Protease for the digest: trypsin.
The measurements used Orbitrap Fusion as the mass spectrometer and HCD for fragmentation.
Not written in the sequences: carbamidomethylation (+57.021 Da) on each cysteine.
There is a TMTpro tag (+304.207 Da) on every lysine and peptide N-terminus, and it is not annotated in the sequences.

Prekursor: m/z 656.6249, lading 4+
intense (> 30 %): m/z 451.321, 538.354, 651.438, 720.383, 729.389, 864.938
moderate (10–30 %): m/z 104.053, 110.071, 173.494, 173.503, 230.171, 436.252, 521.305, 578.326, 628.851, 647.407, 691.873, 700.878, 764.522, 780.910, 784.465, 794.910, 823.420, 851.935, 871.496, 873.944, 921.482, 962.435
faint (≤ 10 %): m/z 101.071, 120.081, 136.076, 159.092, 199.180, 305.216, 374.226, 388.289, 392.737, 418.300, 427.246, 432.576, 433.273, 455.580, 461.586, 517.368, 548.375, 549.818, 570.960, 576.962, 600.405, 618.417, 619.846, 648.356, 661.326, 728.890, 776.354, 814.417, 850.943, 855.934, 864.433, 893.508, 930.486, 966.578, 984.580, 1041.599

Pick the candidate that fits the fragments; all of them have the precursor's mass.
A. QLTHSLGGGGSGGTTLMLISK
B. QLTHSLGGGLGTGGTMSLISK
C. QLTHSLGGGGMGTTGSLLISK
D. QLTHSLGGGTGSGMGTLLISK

Answer D: QLTHSLGGGTGSGMGTLLISK.

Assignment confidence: 0.99
Peak identities: {"538.354": "y2", "729.389": "b13++", "864.938": "b16-H2O++", "451.321": "y1", "651.438": "y3", "720.383": "b13-H2O++", "794.910": "b14++", "823.420": "b15++", "764.522": "y4", "873.944": "b16++", "700.878": "b12++", "436.252": "b5++", "578.326": "b9++", "628.851": "b10++", "521.305": "b7++", "921.482": "b17-H2O++", "647.407": "b3", "784.465": "b4", "871.496": "b5", "104.053": "immonium M", "691.873": "b12-H2O++", "110.071": "immonium H", "427.246": "b5-H2O++", "619.846": "b10-H2O++", "984.580": "b6", "305.216": "cleaved tag", "648.356": "b11-H2O++", "930.486": "b17++", "101.071": "immonium Q", "549.818": "b8++", "1041.599": "b7", "966.578": "b6-H2O", "433.273": "b1", "814.417": "b15-H2O++", "392.737": "b4++"}